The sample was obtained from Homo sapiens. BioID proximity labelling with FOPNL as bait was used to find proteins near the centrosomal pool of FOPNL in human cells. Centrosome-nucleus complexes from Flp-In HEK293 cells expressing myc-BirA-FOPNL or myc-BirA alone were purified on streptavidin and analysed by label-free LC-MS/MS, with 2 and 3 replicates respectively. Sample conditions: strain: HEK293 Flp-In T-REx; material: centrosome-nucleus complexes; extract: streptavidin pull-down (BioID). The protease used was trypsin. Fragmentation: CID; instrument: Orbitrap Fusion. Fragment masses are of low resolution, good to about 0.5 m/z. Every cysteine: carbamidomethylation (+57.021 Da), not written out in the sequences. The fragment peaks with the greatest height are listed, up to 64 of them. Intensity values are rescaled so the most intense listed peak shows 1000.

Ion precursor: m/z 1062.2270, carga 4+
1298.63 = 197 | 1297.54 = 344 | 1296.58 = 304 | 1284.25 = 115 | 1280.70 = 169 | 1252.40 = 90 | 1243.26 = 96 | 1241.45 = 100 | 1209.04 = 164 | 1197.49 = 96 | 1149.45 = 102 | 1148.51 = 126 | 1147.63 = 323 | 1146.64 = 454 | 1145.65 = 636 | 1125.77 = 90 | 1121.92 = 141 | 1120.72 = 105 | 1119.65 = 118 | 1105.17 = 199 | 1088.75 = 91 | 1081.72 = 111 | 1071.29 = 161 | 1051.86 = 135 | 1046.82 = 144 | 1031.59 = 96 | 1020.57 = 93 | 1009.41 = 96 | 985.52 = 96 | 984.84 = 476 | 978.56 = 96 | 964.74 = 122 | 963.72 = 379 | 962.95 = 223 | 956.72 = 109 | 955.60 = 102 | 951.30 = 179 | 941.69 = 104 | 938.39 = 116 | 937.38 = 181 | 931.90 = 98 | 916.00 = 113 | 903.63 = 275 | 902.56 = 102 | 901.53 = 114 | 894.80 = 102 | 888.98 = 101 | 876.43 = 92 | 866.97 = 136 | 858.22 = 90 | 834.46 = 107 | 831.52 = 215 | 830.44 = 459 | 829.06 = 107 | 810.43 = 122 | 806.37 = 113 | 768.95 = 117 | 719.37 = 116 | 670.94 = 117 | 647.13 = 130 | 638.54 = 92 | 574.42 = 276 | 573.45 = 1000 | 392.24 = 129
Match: AFDEDEDDPYVPMRPGVATPLVSSSDYM[+15.9949]PM[+15.9949]APQNVSASK
Probability correct: 0.65
Lower-ranked matches: AFDEDEDDPYVPM[+15.9949]RPGVATPLVSSSDYMPM[+15.9949]APQNVSASK, 0.25
These differ only in where the modification sits.
From protein: Insulin receptor substrate 4 (IRS4, O14654)
Residues: 691-729
Protein's organism: Homo sapiens
Precursor neutral mass: 4244.879 Da
Annotated peaks under the best match: 573.45 is y11^2, 1145.65 is y11, 830.44 is y8, 1146.64 is y11 iso1, 1296.58 is b11, 831.52 is y8 iso1, 937.38 is b8, 1071.29 is y20^2, 1121.92 is y21^2, 392.24 is y4, 938.39 is b8 iso1, 901.53 is y9, 1031.59 is y10-NH3, 1197.49 is b10